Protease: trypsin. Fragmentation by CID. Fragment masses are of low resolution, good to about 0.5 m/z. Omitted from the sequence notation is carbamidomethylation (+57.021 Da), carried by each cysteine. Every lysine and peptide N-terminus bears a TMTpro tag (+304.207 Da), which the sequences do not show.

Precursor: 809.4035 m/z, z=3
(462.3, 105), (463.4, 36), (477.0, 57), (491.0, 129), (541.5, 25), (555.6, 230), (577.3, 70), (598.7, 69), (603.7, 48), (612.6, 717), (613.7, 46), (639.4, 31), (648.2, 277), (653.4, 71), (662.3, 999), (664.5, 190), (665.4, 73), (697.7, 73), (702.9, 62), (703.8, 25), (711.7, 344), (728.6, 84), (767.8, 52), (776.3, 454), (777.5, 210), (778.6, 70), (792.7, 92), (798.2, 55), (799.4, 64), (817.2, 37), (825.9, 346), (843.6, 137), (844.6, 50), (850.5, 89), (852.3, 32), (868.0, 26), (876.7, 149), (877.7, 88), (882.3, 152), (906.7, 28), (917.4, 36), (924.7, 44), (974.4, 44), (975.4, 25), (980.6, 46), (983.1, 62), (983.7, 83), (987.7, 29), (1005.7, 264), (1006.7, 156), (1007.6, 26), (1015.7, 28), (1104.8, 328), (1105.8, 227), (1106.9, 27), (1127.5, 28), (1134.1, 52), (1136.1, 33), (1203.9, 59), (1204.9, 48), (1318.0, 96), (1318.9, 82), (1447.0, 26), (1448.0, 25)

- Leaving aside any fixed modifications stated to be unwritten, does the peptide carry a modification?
  Negative.

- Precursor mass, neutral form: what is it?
  2425.189 Da; that is (m/z − 1.00728) times 3.

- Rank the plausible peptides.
  1) FFEDHENVVEVLSDWTR (confident)

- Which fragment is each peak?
    662.3 b8++
  612.6 b7++
  776.3 b10++
  825.9 b11++
  711.7 b9++
  1104.8 y9
  1005.7 y8
  555.6 b6++
  1105.8 y9 M+1
  664.5 y5
  1006.7 y8 M+1
  882.3 b12++
  876.7 y7
  843.6 b4
  491.0 b5++
  462.3 y3
  1318.0 y11
  792.7 y13++
  877.7 y7 M+1
  728.6 b3
  1318.9 y11 M+1
  665.4 y5 M+1
  983.1 b14++
  1203.9 y10
  844.6 b4 M+1
  1204.9 y10 M+1
  980.6 b5
  463.4 y3 M+1
  987.7 y8-H2O
  1447.0 y12
  1448.0 y12 M+1

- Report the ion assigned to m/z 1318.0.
  The ion observed at m/z 1318.0 is y11. It represents the last 11 residues (NVVEVLSDWTR), charge 1+.